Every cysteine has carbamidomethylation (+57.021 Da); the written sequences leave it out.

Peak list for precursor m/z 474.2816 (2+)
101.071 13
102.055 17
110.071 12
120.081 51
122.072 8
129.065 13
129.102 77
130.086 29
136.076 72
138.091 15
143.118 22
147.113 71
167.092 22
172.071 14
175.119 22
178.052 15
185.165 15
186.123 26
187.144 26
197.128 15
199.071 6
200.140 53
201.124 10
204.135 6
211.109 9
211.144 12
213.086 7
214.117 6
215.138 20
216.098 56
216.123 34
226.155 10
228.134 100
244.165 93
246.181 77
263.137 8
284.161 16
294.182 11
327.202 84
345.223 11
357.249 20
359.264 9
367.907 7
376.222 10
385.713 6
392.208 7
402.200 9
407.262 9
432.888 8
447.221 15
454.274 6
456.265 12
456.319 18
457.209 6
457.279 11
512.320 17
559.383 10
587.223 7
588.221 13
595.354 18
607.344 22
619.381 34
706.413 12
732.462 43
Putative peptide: TNIYVLPK - 0.99
PTMs: none
Chemical formula: C45H74N10O12
Cleavages seen: 6 of 7
Source protein: Hypothetical lipoprotein (Fjoh_4995, A5F9X6)
Precursor neutral mass: 946.549 Da
Order not shown by the fragments: T1-N2
Ions assigned:
101.071 13 none
102.055 17 none
110.071 12 none
120.081 51 none
122.072 8 none
129.065 13 none
129.102 77 y1-H2O
130.086 29 y1-NH3
136.076 72 imm. Y
138.091 15 none
143.118 22 none
147.113 71 y1
167.092 22 none
172.071 14 none
175.119 22 none
178.052 15 none
185.165 15 none
186.123 26 none
187.144 26 none
197.128 15 none
199.071 6 b2-NH3
200.140 53 none
201.124 10 none
204.135 6 none
211.109 9 none
211.144 12 none
213.086 7 none
214.117 6 none
215.138 20 none
216.098 56 b2
216.123 34 none
226.155 10 y2-H2O
228.134 100 none
244.165 93 y2
246.181 77 none
263.137 8 none
284.161 16 none
294.182 11 none
327.202 84 none
345.223 11 none
357.249 20 y3
359.264 9 none
367.907 7 none
376.222 10 int IYV
385.713 6 none
392.208 7 none
402.200 9 none
407.262 9 none
432.888 8 none
447.221 15 none
454.274 6 none
456.265 12 none
456.319 18 y4
457.209 6 none
457.279 11 none
512.320 17 none
559.383 10 none
587.223 7 none
588.221 13 none
595.354 18 none
607.344 22 none
619.381 34 y5
706.413 12 none
732.462 43 y6

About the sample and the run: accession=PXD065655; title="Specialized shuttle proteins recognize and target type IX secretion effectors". Source species: Flavobacterium johnsoniae. Sample conditions: strain: CJ1827 (streptomycin-resistant derivative of ATCC 17061); material: cell lysate; medium: Casitone Yeast Extract (CYE); extract: anti-GFP co-immunoprecipitation after DSSO cross-linking. Enzymatic digestion was performed using trypsin. Mass spectrometer: Q Exactive Plus. Where isotope peaks gave a fragment's charge, it was converted to its singly charged m/z.